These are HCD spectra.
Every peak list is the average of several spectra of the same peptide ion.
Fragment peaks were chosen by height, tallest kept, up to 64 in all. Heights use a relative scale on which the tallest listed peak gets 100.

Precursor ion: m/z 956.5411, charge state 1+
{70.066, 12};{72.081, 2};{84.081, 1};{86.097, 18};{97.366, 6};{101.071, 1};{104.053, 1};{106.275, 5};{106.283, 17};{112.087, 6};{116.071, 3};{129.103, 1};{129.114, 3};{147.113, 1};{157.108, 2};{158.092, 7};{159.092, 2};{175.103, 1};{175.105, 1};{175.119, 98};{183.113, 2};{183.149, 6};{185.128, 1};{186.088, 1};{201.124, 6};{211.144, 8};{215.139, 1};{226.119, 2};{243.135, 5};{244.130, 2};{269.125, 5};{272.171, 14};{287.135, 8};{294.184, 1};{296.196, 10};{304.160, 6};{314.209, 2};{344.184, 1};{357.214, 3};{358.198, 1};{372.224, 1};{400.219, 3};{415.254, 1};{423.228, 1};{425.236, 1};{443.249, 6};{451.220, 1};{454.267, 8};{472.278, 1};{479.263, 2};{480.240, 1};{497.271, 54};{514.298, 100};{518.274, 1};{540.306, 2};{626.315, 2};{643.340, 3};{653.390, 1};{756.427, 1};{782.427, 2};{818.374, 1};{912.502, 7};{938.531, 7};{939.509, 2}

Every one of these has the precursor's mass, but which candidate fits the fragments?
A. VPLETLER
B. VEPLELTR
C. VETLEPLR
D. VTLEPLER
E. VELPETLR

Selected: D, VTLEPLER.

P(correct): 99%
Labelled peaks:
- y1, 175.119
- y2, 304.160
- y4, 514.298
- y5, 643.340
- y6, 756.427
- b2, 201.124
- b3, 314.209
- b4, 443.249
- b5, 540.306
- b6, 653.390
- b7, 782.427
- y1-18, 157.108
- y4-17, 497.271
- y5-17, 626.315
- b4-18, 425.236
- a4, 415.254
- prec-18, 938.531
- prec-17, 939.509
- int. PL-28, 183.149
- int. PL, 211.144
- int. TL, 215.139
- int. LE, 243.135
- int. TLE, 344.184
- P immonium, 70.066
- V immonium, 72.081
- L/I immonium, 86.097
- R-17 immonium, 112.087
- R immonium, 129.114